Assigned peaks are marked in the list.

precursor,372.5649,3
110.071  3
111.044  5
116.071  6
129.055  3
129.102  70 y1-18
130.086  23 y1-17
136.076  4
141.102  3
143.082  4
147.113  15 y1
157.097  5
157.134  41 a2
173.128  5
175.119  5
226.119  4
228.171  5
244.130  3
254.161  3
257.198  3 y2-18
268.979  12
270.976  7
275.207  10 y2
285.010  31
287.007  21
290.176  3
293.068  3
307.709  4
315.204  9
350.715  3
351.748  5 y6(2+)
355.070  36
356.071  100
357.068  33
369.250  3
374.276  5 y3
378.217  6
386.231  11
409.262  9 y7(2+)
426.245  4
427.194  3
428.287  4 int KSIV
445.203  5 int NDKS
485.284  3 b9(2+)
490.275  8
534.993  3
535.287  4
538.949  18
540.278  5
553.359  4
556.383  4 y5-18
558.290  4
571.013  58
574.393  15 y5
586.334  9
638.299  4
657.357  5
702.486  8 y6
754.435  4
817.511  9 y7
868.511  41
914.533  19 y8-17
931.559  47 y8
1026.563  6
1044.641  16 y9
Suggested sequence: AINDKSIVKK
Posterior probability: 99%
Formula: C49H90N14O15 | Monoisotopic mass: 1114.6710 Da | Mass error: +1.7 ppm | Share of listed intensity explained: 37% | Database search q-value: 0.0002 | Protein: HAUS augmin-like complex subunit 8 (HAUS8, Q9BT25) | Neutral mass: 1114.673 Da | Order not fixed by the main ion series: S6-I7

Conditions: The specimen is from Homo sapiens. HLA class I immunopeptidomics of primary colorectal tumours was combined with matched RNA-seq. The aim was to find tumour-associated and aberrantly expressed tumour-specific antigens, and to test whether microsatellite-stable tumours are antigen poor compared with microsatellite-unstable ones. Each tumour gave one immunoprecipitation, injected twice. Recorded for this sample: material: primary tumor tissue (colon); clinical group: colorectal adenocarcinoma; extract: HLA class I peptides (W6/32 immunoprecipitation). A protease was not used on the sample before the peptides were measured. What were the spectra measured on? Orbitrap Ascend.